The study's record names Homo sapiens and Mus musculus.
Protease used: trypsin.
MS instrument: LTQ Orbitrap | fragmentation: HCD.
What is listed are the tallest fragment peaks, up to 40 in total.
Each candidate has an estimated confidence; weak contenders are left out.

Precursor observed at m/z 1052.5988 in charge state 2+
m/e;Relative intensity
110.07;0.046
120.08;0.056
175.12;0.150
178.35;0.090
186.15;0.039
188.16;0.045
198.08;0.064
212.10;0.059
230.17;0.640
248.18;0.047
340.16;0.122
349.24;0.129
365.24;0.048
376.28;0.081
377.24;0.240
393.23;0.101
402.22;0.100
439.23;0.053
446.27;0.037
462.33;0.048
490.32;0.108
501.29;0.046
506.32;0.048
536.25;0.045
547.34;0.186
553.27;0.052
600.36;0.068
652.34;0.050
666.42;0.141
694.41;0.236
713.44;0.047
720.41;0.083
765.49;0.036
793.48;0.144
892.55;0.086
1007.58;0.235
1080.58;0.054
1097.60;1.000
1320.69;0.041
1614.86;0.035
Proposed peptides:
* [+229.1629]-FLGFVVDPNQVNVAVTR: 0.90
Elemental formula: C94[13C]4H155N24[15N]O26
Cleavages seen: 9 of 16
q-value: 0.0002
Protein: 3'-5' exoribonuclease HELZ2 (HELZ2, Q9BYK8)
Protein positions: 2831-2847
Taxon: Homo sapiens
Neutral mass: 2103.183 Da
Residues the ladder does not order: P8-V13, A14-T16
Annotation:
immonium F: 120.08
y1: 175.12
internal-PN: 212.10
whole tag: 230.17
internal-PNQ: 340.16
a1: 349.24
b1: 377.24
internal-PNQV: 439.23
y4: 446.27
a2: 462.33
b2: 490.32
b3: 547.34
internal-PNQVN: 553.27
internal-PNQVNV: 652.34
a4: 666.42
b4: 694.41
a5: 765.49
b5: 793.48
b6: 892.55
b7: 1007.58
y10-NH3: 1080.58
y10: 1097.60
y15: 1614.86